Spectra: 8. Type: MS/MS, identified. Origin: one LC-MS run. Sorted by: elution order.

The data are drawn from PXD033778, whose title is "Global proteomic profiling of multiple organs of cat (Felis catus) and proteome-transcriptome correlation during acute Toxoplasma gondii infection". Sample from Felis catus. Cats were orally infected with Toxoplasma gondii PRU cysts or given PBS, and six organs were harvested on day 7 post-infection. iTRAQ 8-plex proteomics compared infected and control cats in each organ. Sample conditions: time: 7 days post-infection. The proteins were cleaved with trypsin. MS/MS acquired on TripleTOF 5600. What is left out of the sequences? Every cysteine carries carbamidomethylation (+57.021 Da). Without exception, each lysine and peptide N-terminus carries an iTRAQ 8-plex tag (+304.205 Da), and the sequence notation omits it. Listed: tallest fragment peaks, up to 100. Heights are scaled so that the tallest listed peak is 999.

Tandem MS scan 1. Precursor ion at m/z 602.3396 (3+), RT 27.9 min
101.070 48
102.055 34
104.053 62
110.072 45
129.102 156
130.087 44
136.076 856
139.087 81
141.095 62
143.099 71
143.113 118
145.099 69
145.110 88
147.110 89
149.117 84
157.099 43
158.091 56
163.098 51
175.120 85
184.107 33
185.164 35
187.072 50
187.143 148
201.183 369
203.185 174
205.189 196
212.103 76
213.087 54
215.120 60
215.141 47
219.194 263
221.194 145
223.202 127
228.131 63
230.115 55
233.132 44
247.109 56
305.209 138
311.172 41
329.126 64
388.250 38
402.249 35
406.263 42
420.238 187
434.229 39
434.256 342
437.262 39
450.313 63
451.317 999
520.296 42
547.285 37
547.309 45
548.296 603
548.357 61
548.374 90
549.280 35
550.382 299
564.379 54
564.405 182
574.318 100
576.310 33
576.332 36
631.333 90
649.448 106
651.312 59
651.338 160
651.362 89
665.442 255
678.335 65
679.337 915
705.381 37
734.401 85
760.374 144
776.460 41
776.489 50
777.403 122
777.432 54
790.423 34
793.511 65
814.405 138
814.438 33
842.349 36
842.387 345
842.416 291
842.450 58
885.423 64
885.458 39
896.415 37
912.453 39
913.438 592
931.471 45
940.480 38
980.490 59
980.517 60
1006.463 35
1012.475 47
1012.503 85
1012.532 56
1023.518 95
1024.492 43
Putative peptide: ENMYAVQTLK, probability 0.99
Precursor error: -2.5 ppm
Backbone bonds with an ion: 9 of 9
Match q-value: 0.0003
Explained peaks: y1 = 451.317, y2 = 564.405, y3 = 665.442, y4 = 793.511, b1 = 434.256, b2 = 548.296, b3 = 679.337, b4 = 842.416, b5 = 913.438, b6 = 1012.503, y4-17 = 776.489, y4-18^2 = 388.250, b5-17 = 896.415, a1 = 406.263, a2 = 520.296, a3 = 651.338, a4 = 814.405, int TL-28 = 187.143, int QT-18 = 212.103, int TL = 215.141, int QT = 230.115, imm(Q) = 101.070, imm(E) = 102.055, imm(M) = 104.053, imm(Y) = 136.076, cleaved tag = 305.209

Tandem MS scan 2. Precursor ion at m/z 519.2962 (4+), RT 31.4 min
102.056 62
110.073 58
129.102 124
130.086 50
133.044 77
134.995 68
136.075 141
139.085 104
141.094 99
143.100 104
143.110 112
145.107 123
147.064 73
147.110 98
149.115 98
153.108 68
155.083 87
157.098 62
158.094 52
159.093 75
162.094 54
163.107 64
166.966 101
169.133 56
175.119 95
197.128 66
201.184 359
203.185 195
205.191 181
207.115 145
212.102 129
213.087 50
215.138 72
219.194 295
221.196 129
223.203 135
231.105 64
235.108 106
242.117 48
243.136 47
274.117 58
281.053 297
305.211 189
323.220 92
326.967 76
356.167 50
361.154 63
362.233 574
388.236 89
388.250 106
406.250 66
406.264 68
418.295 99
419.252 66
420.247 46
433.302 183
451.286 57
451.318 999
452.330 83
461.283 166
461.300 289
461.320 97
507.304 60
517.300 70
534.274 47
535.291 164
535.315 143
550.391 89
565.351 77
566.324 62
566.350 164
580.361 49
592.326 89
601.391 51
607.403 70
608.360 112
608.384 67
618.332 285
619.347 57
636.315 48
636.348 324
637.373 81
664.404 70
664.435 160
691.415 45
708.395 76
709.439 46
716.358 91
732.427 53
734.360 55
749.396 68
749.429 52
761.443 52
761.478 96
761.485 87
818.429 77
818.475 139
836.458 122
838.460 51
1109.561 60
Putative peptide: TETISFGSVSPGGVK, probability 0.99
Precursor error: -0.5 ppm
Backbone bonds with an ion: 9 of 14
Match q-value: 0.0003
Explained peaks: y1 = 451.318, y2 = 550.391, y3 = 607.403, y4 = 664.435, y5 = 761.485, b1 = 406.264, b3 = 636.348, b4 = 749.429, b5 = 836.458, y13-18^2 = 761.443, b2-18 = 517.300, b3-18 = 618.332, b8-18 = 1109.561, a2 = 507.304, a3 = 608.360, int PGG = 212.102, imm(E) = 102.056, cleaved tag = 305.211

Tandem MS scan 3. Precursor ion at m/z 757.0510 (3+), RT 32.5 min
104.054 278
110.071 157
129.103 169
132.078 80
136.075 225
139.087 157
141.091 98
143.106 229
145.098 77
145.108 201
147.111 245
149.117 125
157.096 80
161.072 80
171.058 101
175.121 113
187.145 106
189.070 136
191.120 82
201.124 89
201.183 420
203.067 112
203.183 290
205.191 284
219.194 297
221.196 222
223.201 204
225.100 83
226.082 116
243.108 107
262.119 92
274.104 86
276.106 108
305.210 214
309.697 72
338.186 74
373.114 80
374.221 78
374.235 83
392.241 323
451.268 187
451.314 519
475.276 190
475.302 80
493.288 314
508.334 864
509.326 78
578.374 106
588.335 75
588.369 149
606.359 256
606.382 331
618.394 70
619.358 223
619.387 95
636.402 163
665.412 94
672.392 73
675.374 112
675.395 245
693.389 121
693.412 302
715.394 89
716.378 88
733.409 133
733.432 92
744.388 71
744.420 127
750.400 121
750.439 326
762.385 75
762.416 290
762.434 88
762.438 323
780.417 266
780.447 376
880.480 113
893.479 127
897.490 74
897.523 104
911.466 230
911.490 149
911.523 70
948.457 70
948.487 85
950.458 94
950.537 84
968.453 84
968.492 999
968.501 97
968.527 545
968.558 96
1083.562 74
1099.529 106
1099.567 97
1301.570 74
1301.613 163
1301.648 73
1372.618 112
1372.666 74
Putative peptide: STLSSMGMSDAFNQGK, probability 0.99
Precursor error: -1.2 ppm
Backbone bonds with an ion: 15 of 15
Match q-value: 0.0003
Explained peaks: y1 = 451.314, y2 = 508.334, y3 = 636.402, y4 = 750.439, y5 = 897.523, y6 = 968.558, y7 = 1083.562, y9 = 1301.648, b1 = 392.241, b2 = 493.288, b3 = 606.382, b4 = 693.412, b5 = 780.447, b6 = 911.490, b7 = 968.501, b8 = 1099.529, b10 = 1301.613, b11 = 1372.618, y4-17 = 733.409, y5-17 = 880.480, b2-18 = 475.276, b3-18 = 588.369, b4-18 = 675.395, b5-18 = 762.434, b6-18 = 893.479, a3 = 578.374, a4 = 665.412, int SDA = 274.104, imm(M) = 104.054, cleaved tag = 305.210

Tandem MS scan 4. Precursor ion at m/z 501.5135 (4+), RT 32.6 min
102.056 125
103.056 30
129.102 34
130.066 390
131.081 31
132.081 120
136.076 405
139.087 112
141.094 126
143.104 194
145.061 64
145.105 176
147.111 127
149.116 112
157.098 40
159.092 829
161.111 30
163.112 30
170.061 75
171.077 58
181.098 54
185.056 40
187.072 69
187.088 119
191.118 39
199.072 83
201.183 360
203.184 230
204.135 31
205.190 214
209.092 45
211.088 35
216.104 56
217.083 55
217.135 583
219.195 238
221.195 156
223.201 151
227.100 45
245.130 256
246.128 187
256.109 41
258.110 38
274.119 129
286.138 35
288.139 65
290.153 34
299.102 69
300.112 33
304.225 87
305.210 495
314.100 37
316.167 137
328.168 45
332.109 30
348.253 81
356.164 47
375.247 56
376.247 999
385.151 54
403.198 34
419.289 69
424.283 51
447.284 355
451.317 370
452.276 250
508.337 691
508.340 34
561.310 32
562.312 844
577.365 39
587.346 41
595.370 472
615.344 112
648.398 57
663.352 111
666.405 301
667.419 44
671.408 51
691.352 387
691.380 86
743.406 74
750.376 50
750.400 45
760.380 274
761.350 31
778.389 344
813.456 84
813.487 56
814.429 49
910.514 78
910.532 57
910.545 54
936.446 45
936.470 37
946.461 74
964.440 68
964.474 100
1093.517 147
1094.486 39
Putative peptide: AADESWEPFASGK, probability 0.99
Precursor error: -0.4 ppm
Backbone bonds with an ion: 12 of 12
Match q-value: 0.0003
Explained peaks: y1 = 451.317, y2 = 508.340, y3 = 595.370, y4 = 666.405, y5 = 813.487, y6 = 910.532, b1 = 376.247, b2 = 447.284, b3 = 562.312, b4 = 691.352, b5 = 778.389, b6 = 964.474, b7 = 1093.517, y3-18 = 577.365, y4-18 = 648.398, b5-18 = 760.380, b6-18 = 946.461, a1 = 348.253, a2 = 419.289, a6 = 936.470, int DES-18 = 314.100, int PFA = 316.167, int DES = 332.109, int PFAS = 403.198, imm(E) = 102.056, imm(W) = 159.092, cleaved tag = 305.210

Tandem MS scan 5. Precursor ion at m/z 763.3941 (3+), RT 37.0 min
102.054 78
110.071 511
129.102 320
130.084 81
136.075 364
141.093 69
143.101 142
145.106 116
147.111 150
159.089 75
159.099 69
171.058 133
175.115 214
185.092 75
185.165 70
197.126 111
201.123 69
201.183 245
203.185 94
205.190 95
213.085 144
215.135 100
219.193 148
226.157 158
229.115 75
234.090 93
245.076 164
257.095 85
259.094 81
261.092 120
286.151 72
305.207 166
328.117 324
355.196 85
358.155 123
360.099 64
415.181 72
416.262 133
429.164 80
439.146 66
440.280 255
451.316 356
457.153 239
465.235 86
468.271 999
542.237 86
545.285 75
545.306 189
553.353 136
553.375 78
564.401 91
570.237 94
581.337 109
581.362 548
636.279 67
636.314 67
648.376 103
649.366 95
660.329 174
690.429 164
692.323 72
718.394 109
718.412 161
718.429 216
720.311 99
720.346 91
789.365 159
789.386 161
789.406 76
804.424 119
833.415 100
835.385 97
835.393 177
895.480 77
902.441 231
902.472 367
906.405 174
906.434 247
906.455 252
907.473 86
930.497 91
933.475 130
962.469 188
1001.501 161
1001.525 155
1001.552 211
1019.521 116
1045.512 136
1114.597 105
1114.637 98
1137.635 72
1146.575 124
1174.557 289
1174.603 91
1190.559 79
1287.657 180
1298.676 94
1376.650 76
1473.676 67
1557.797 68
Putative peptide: YIHPDDELVLEDELQR, probability 0.99
Precursor error: -1.5 ppm
Backbone bonds with an ion: 12 of 15
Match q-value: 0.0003
Explained peaks: y3 = 416.262, y4 = 545.306, y5 = 660.329, y6 = 789.365, y7 = 902.472, y8 = 1001.525, y9 = 1114.597, b1 = 468.271, b2 = 581.362, b3 = 718.412, b5 = 930.497, b6 = 1045.512, b7 = 1174.557, b8 = 1287.657, y2-17 = 286.151, y15-17^2 = 902.441, a1 = 440.280, a2 = 553.375, a3 = 690.429, a7 = 1146.575, int PDDE = 457.153, int PDDEL = 570.237, imm(E) = 102.054, imm(H) = 110.071, imm(Y) = 136.075

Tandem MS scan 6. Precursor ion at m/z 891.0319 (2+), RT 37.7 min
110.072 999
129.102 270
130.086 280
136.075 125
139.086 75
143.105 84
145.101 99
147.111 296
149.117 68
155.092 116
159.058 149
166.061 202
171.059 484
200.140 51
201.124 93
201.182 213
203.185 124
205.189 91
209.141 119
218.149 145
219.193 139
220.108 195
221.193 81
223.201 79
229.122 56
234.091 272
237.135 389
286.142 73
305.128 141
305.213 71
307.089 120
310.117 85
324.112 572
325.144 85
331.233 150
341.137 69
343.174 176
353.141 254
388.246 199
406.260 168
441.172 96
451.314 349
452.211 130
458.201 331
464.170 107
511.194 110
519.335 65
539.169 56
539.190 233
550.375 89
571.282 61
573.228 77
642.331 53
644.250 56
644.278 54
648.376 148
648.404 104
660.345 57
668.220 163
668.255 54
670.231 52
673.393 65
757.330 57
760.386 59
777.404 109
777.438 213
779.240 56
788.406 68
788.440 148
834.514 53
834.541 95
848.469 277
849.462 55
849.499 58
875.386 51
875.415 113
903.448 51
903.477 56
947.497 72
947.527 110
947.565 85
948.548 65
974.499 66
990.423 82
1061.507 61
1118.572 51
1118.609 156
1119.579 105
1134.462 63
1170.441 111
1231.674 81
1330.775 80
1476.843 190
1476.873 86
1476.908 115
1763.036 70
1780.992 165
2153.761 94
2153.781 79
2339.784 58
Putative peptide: TLEEAVGNIVK, probability 0.90
Precursor error: -3.5 ppm
Backbone bonds with an ion: 9 of 10
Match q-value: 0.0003
Explained peaks: y1 = 451.314, y5 = 834.541, b1 = 406.260, b2 = 519.335, b3 = 648.376, b4 = 777.438, b5 = 848.469, b6 = 947.527, b8 = 1118.609, b9 = 1231.674, b10 = 1330.775, cleaved tag = 305.213

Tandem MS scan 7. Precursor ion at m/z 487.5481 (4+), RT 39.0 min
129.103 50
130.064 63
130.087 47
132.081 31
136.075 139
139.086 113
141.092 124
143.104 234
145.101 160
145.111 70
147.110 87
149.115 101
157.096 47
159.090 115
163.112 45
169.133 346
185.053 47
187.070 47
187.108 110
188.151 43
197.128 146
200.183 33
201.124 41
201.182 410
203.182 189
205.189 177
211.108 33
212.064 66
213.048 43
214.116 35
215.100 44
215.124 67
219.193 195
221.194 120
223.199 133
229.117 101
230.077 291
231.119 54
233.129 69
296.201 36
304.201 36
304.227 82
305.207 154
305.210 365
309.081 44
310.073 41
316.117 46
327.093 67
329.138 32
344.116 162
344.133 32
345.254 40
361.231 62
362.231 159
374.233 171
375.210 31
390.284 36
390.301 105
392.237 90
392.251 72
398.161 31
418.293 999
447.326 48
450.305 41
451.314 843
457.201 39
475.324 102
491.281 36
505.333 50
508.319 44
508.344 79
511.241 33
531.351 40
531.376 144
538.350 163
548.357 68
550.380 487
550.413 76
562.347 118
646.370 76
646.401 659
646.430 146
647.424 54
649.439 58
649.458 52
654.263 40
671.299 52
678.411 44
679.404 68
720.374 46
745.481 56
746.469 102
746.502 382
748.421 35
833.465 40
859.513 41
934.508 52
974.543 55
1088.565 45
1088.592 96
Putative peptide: ILDVNDNIPVVK, probability 0.99
Precursor error: -1.5 ppm
Backbone bonds with an ion: 11 of 11
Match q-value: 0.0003
Explained peaks: y1 = 451.314, y2 = 550.380, y3 = 649.458, y4 = 746.502, b1 = 418.293, b2 = 531.376, b3 = 646.401, b4 = 745.481, b5 = 859.513, b6 = 974.543, b7 = 1088.592, a1 = 390.301, int NDN = 344.116, int NDNI = 457.201, cleaved tag = 305.210

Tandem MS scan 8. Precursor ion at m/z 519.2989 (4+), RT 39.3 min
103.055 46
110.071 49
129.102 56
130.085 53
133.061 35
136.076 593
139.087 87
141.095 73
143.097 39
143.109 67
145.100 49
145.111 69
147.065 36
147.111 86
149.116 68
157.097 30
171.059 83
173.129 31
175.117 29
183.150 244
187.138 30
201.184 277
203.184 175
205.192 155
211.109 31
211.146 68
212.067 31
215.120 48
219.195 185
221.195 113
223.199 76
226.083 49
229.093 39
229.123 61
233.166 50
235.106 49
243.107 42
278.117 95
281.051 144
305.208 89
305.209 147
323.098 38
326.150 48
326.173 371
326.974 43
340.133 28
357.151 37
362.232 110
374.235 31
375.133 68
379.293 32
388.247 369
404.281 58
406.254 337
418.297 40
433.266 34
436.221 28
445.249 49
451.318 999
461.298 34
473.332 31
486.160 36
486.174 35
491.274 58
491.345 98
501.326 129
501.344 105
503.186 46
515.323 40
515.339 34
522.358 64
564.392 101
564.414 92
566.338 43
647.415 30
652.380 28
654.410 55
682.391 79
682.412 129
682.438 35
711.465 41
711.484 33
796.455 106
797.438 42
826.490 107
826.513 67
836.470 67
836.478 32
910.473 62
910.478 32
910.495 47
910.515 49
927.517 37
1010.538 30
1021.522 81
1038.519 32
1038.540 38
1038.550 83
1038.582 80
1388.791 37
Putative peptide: TLYNNQPIDFLK, probability 0.99
Precursor error: -2.7 ppm
Backbone bonds with an ion: 9 of 11
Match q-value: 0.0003
Explained peaks: y1 = 451.318, y2 = 564.392, y3 = 711.465, y4 = 826.490, b1 = 406.254, b3 = 682.412, b4 = 796.455, b5 = 910.495, b6 = 1038.550, y5-18^2 = 461.298, b2-18 = 501.326, b6-17 = 1021.522, a2 = 491.345, a3 = 654.410, int PID = 326.173, int NNQ = 357.151, imm(Y) = 136.076